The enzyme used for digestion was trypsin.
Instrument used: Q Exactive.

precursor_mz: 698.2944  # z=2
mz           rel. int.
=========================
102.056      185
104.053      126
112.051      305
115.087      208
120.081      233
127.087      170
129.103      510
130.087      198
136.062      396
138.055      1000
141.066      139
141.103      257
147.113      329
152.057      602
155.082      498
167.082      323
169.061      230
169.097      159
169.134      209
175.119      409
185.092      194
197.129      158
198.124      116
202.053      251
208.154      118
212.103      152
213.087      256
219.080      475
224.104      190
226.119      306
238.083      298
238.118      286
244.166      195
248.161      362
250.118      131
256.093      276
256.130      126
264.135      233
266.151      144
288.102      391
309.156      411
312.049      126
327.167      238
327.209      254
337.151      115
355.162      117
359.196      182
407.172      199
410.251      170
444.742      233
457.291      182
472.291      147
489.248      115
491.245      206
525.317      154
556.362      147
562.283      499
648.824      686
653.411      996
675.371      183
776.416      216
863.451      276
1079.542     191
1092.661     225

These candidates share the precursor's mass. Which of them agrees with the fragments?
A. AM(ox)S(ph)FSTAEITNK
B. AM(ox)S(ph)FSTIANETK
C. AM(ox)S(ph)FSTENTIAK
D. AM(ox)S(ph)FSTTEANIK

Answer B: AM(ox)S(ph)FSTIANETK. Count the b and y ions that match: 5 for A, 8 for B, 5 for C and 5 for D.

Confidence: 99%
Peak annotations:
102.056 → immonium E
104.053 → immonium M
120.081 → immonium F
129.103 → y1-H2O
130.087 → y1-NH3
147.113 → y1
155.082 → b2-CH4SO
219.080 → b2
248.161 → y2
288.102 → b3-H3PO4
359.196 → y3-H2O
491.245 → y4
562.283 → y5
675.371 → y6
776.416 → y7
863.451 → y8
1079.542 → y10-H3PO4